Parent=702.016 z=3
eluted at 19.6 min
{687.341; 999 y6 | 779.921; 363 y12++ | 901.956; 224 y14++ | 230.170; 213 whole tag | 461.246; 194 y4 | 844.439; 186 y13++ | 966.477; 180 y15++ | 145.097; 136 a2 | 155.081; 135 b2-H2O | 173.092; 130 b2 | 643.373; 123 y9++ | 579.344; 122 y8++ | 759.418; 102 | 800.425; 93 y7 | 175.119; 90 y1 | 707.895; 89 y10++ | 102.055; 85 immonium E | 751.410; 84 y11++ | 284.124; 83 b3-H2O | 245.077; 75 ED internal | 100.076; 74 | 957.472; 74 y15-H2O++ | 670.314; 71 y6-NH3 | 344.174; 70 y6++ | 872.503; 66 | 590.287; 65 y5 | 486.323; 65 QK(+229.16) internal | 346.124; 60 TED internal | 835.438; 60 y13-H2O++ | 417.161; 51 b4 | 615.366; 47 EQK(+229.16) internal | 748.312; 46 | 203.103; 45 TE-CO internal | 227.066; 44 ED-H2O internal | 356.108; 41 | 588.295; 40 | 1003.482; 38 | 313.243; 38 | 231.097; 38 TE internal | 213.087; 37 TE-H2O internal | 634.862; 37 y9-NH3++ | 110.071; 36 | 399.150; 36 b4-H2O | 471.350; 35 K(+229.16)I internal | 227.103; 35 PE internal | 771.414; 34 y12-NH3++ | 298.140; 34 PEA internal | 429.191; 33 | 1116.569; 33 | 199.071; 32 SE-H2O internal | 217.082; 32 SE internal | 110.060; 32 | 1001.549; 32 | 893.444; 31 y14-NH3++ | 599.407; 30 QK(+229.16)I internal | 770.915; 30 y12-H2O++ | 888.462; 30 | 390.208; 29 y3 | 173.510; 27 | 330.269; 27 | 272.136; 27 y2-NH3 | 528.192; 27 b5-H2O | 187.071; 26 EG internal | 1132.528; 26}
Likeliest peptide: ATEDEGSEQK(+229.16)IPEATNR
Posterior probability: 0.99
Molecular formula: C83[13C]4H143N24[15N]O35
Theoretical neutral mass: 2103.0283 Da
Share of listed intensity explained: 87%
Bond coverage: 14 of 16
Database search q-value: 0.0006
Protein: Antithrombin-III (SERPINC1, P01008)
Taxon: Homo sapiens

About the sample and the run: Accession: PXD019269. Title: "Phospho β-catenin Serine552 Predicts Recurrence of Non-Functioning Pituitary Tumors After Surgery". Organism(s): Homo sapiens. Recorded for this sample: material: pituitary tumour tissue; clinical group: non-functioning pituitary tumour; extract: TiO2 phosphopeptide enrichment; tmt channels: non-invasive/non-recurrent (126), invasive (127, 129), recurrent (130); fraction: bRPLC fraction 12. Cleaved with trypsin. Instrument = LTQ Orbitrap; fragmentation = HCD.